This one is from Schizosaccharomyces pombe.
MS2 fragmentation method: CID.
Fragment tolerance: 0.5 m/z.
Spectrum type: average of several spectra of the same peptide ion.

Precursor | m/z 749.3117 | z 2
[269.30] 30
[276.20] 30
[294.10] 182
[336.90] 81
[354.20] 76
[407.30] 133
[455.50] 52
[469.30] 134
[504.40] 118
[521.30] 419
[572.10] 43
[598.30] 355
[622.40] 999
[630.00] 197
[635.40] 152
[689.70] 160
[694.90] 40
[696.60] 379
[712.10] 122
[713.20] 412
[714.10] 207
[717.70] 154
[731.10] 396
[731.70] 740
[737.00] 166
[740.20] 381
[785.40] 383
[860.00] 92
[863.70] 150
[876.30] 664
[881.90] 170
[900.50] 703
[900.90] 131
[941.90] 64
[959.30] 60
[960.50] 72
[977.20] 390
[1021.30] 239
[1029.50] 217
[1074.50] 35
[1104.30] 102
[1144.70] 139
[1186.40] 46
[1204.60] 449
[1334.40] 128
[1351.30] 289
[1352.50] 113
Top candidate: Q[Gln->pyro-Glu]QNDEDYTNIM[Oxidation]K
Assignment confidence: very high, 99%
Other contenders: -
Mods: cyclisation to pyroglutamate on Q1 and oxidation on M11
Molecular formula: C61H92N16O26S
Calculated monoisotopic mass: 1496.6089 Da
Matched intensity: 68%
Protein: Structural maintenance of chromosomes protein 3 (psm3, O42649)
Organism: Schizosaccharomyces pombe
Order not fixed by the main ion series: Q1-Q2
Peak assignments:
294.10: y2
407.30: y3
521.30: y4
622.40: y5
785.40: y6
900.50: y7
1029.50: y8
1144.70: y9
630.00: y10(2+)
354.20: b3
469.30: b4
598.30: b5
713.20: b6
876.30: b7
977.20: b8
1204.60: b10
1351.30: b11
276.20: y2-H2O
504.40: y4-NH3
959.30: b8-H2O
960.50: b8-NH3
1074.50: b9-NH3
1186.40: b10-H2O
1334.40: b11-NH3
740.20: parent-H2O(2+)
714.10: b6 13C
1352.50: b11 13C